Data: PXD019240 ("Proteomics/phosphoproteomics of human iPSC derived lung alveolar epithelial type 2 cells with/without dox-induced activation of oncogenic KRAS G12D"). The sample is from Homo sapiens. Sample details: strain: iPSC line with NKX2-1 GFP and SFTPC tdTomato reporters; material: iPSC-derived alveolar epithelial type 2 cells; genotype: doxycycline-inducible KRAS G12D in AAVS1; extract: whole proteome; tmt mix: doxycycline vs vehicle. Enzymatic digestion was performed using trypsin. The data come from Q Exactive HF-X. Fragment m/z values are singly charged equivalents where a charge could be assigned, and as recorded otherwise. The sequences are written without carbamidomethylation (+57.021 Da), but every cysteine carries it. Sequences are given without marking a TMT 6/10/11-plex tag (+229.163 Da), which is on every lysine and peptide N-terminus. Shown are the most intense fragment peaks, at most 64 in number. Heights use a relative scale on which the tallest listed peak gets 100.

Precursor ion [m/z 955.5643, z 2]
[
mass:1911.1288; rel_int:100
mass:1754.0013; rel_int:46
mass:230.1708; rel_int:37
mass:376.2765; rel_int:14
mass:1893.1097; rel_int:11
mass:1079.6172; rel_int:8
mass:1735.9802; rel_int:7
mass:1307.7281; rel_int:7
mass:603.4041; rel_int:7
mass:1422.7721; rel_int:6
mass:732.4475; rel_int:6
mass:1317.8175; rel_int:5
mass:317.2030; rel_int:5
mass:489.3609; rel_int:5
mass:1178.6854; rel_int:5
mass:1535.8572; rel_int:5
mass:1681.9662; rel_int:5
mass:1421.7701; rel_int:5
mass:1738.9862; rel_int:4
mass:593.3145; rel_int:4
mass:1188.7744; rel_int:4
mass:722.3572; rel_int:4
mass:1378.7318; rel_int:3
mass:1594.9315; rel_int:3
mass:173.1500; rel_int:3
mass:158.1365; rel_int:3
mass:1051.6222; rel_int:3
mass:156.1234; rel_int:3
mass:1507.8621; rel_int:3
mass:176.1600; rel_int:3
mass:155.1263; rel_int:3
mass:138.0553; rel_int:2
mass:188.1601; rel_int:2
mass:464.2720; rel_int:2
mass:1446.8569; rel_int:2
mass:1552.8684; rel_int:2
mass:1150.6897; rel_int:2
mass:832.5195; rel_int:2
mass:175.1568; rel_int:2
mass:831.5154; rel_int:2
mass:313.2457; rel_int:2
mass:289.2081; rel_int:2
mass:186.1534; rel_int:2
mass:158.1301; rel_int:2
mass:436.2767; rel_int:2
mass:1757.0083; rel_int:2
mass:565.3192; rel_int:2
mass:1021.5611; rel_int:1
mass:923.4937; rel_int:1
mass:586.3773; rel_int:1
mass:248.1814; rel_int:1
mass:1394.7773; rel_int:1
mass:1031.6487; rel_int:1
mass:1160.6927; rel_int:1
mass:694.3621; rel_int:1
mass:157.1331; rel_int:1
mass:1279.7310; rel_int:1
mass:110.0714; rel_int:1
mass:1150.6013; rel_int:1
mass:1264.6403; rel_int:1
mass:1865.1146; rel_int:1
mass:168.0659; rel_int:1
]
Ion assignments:
y1	376.2765
y2	489.3609
y3	603.4041
y4	732.4475
y5	831.5154
y6	1188.7744
y7	1317.8175
y8	1446.8569
b1	317.2030
b2	464.2720
b3	593.3145
b4	722.3572
b5	1079.6172
b6	1178.6854
b7	1307.7281
b8	1421.7701
y3-NH3	586.3773
a1	289.2081
a2	436.2767
a3	565.3192
a4	694.3621
a5	1051.6222
a6	1150.6897
a7	1279.7310
tag ion	230.1708
b8 13C	1422.7721
Peptide: SFEEKVENLK 99%
Molecular formula: C78[13C]12H147N16[15N]3O25
Calculated monoisotopic mass: 1909.1129 Da
Error: +0.6 ppm
Matched intensity: 38%
Bonds covered: 9 of 9
Species: Homo sapiens
Observed mass: 1909.114 Da
Residues whose order the peaks leave open: none